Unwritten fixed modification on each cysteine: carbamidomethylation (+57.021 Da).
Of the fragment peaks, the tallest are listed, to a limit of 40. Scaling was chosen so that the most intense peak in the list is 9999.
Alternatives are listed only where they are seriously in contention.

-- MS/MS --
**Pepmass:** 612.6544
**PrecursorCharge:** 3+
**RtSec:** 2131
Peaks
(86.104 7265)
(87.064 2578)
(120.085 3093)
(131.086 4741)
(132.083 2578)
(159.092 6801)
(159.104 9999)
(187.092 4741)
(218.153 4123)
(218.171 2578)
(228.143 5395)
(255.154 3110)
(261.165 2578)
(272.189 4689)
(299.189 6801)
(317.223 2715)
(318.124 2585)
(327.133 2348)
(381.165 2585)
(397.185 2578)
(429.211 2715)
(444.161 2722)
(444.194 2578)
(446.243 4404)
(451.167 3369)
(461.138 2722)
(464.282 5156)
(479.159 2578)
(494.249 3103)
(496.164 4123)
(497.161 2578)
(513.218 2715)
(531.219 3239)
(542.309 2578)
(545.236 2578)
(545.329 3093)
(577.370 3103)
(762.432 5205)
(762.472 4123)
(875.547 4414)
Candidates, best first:
1) SAGNNSLMWLNALFVAK - possible
2) SAGNNSIMWLNALFVAK - unlikely
The sequence fits with Ile and with Leu.
Measured neutral mass: 1834.941 Da
Matched peaks for the first candidate: 218.153 = y2; 317.223 = y3; 464.282 = y4; 577.370 = y5; 762.432 = y7; 875.547 = y8; 444.194 = b5; 531.219 = b6; 513.218 = b6-H2O; 131.086 = a2; 429.211 = NNSL internal; 446.243 = NALF internal; 159.092 = imm. W

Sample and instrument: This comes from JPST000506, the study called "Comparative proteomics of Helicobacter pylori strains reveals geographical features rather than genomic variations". Sample details: organism: Helicobacter pylori. Digested with trypsin.